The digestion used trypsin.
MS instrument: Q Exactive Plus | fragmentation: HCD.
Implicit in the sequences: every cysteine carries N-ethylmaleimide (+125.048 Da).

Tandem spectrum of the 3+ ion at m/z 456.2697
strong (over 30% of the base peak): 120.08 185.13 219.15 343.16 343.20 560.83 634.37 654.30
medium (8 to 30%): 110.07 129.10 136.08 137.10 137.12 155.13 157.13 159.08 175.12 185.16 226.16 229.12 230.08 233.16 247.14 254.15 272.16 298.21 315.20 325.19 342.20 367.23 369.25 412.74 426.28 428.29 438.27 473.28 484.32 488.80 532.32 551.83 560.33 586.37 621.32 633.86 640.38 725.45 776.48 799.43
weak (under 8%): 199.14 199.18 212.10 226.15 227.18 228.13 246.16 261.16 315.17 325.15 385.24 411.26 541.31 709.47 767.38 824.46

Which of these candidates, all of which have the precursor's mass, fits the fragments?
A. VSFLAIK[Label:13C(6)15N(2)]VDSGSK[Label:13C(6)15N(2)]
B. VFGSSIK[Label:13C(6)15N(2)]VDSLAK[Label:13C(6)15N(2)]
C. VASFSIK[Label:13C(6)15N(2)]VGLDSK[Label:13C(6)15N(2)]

Final answer: B, VFGSSIK[Label:13C(6)15N(2)]VDSLAK[Label:13C(6)15N(2)]. The b and y ion matches total 2 for A, 11 for B and 2 for C.

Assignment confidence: confident
Fragment matches: 120.08: F immonium, 137.12: y1-H2O, 155.13: y1, 157.13: LA-CO internal, 185.13: LA internal, 219.15: a2, 226.16: y2, 247.14: b2, 254.15: SLA-H2O internal, 272.16: SLA internal, 426.28: y4, 488.80: y9++, 532.32: y10++, 541.31: y5, 551.83: y11-H2O++, 560.83: y11++, 634.37: y12++, 640.38: y6, 776.48: y7